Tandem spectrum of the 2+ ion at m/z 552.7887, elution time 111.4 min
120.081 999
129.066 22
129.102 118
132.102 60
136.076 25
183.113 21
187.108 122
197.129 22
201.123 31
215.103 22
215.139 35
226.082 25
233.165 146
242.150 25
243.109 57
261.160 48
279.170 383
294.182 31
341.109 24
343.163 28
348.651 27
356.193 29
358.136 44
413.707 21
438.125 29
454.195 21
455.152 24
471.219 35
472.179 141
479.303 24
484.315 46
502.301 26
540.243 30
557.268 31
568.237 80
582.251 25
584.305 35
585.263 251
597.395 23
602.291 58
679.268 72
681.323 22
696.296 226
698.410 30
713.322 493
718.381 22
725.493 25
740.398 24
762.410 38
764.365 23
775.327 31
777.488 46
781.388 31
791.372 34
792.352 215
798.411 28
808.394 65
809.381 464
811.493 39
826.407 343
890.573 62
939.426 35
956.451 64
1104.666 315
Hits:
  NQDNLQLFL, probability 99%
Theoretical neutral mass: 1103.5611 Da | Intensity explained: 67% | Cleavages seen: 7 of 8 | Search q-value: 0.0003 | Protein: Protein NDRG3 (NDRG3, Q9UGV2) | Position in protein: 218-226 | Residues the ladder does not order: N1-Q2
Explained peaks:
120.081 999 immonium F
129.066 22 ?
129.102 118 ?
132.102 60 y(1)
136.076 25 ?
183.113 21 ?
187.108 122 ?
197.129 22 ?
201.123 31 ?
215.103 22 ?
215.139 35 ?
226.082 25 b(2)-NH3
233.165 146 ?
242.150 25 int LQ
243.109 57 b(2)
261.160 48 y(2)-H2O
279.170 383 y(2)
294.182 31 ?
341.109 24 b(3)-NH3
343.163 28 int DNL
348.651 27 ?
356.193 29 int NLQ
358.136 44 b(3)
413.707 21 ?
438.125 29 ?
454.195 21 ?
455.152 24 b(4)-NH3
471.219 35 int QDNL
472.179 141 b(4)
479.303 24 ?
484.315 46 ?
502.301 26 y(4)-H2O
540.243 30 ?
557.268 31 a(5)
568.237 80 b(5)-NH3
582.251 25 ?
584.305 35 ?
585.263 251 b(5)
597.395 23 ?
602.291 58 ?
679.268 72 ?
681.323 22 ?
696.296 226 b(6)-NH3
698.410 30 ?
713.322 493 b(6)
718.381 22 ?
725.493 25 ?
740.398 24 ?
762.410 38 ?
764.365 23 ?
775.327 31 ?
777.488 46 ?
781.388 31 ?
791.372 34 ?
792.352 215 ?
798.411 28 a(7)
808.394 65 b(7)-H2O
809.381 464 b(7)-NH3
811.493 39 ?
826.407 343 b(7)
890.573 62 ?
939.426 35 ?
956.451 64 b(8)-NH3
1104.666 315 ?
Likely co-fragmented peptide: DVIKELLKF [z=2] - b(2) 215.103, y(2) 294.182, b(6) 698.410, y(6) 777.488, b(7) 811.493, y(7) 890.573

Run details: Species of origin: Homo sapiens. Conditions of this sample: material: primary tumor tissue (colon); clinical group: colorectal adenocarcinoma; extract: HLA class I peptides (W6/32 immunoprecipitation). There was no protease digestion in this experiment. The mass spectrometer used for acquisition was Orbitrap Ascend.